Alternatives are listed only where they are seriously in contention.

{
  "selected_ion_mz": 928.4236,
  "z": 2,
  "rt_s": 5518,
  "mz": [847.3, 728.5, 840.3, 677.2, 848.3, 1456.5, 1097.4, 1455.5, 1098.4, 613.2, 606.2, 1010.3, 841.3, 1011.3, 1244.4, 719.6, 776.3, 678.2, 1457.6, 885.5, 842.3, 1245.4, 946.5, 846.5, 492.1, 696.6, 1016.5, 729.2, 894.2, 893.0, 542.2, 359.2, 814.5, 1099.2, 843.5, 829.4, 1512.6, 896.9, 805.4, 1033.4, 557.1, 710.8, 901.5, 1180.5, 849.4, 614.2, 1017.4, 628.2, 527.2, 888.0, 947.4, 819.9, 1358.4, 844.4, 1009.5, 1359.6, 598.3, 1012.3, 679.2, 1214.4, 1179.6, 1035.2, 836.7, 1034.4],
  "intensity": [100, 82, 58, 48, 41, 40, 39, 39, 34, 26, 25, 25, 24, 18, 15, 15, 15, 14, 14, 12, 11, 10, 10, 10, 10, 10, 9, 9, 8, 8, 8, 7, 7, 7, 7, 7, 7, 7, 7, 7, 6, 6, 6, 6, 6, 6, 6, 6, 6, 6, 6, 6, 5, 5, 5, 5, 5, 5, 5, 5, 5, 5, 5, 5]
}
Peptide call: AISEPNFSVAYANM[+15.9949]C[+57.0215]R[+10.0083], high, 99%
PTMs: oxidation on M14, carbamidomethylation on C15 and a heavy SILAC label on R16; Elemental formula: C72[13C]6H120N18[15N]4O26S2; Intensity explained: 55%; Backbone bonds with an ion: 10 of 15; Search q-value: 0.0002; Source protein: Eukaryotic translation initiation factor 4 gamma 1 (EIF4G1, Q04637); Position in protein: 805-820; Protein's organism: Homo sapiens
Assignments:
y3 492.1
y4 606.2
y5 677.2
y6 840.3
y8 1010.3
y9 1097.4
y10 1244.4
y11 1358.4
y12 1455.5
y12++ 728.5
y15++ 893.0
b8 846.5
b10 1016.5
b11 1179.6
b8-NH3 829.4
y5 isotope 678.2
y6 isotope 841.3
y8 isotope 1011.3
b10 isotope 1017.4
y9 isotope 1098.4
y10 isotope 1245.4
y11 isotope 1359.6
y12 isotope 1456.5

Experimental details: Source organism: Homo sapiens. For digestion, trypsin was used. Fragmentation: CID; instrument: LTQ Orbitrap Velos. Fragment m/z values are accurate only to about 0.5.